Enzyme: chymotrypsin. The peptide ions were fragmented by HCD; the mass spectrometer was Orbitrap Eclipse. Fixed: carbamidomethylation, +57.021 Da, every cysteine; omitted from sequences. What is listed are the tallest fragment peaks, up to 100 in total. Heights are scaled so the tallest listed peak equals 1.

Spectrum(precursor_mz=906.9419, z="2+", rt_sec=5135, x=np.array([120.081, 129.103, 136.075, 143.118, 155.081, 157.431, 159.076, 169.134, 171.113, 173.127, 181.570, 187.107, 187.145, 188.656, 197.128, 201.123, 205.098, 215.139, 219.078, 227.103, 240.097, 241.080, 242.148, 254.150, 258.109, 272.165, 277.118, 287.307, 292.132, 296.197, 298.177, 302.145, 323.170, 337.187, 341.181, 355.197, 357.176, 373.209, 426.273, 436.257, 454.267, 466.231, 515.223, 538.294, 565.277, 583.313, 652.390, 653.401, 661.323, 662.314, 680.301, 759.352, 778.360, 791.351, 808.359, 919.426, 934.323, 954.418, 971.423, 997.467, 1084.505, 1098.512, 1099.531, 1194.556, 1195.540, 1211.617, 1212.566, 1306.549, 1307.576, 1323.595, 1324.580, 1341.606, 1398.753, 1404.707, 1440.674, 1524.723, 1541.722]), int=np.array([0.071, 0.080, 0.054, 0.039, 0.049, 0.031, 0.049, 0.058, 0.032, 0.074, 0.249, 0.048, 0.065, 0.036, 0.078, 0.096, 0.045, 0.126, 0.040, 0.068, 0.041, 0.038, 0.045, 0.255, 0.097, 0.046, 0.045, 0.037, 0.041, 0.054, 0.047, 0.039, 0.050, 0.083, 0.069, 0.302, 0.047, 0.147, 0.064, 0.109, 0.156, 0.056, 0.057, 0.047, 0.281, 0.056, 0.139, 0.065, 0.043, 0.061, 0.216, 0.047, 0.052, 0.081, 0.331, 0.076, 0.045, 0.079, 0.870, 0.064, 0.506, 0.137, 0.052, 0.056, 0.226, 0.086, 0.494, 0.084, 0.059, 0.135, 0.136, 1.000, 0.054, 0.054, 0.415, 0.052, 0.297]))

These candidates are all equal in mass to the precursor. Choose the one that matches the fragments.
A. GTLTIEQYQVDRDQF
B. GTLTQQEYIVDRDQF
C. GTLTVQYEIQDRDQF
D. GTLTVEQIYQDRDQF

D - GTLTVEQIYQDRDQF.

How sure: high
Peak annotations: 1341.61 = y10+; 971.42 = y7+; 1084.51 = y8+; 1212.57 = y9+; 1440.67 = y11+; 808.36 = y6+; 355.20 = b4-H2O+; 1541.72 = y12+; 565.28 = y4+; 254.15 = b3-H2O+; 1195.54 = y9-NH3+; 680.30 = y5+; 454.27 = b5-H2O+; 373.21 = b4+; 1324.58 = y10-NH3+; 1323.60 = y10-H2O+; 215.14 = internal-TL; 258.11 = internal-EQ; 201.12 = internal-TV; 197.13 = internal-TL-H2O; 173.13 = internal-TV-CO; 120.08 = Imm-F; 187.15 = internal-TL-CO; 515.22 = internal-QDRD; 1194.56 = y9-H2O+; 583.31 = b6-H2O+; 136.08 = Imm-Y; 1404.71 = b12+; 159.08 = b2+; 357.18 = internal-VEQ; 277.12 = y2-NH3+; 242.15 = internal-QI; 240.10 = internal-EQ-H2O; 292.13 = internal-YQ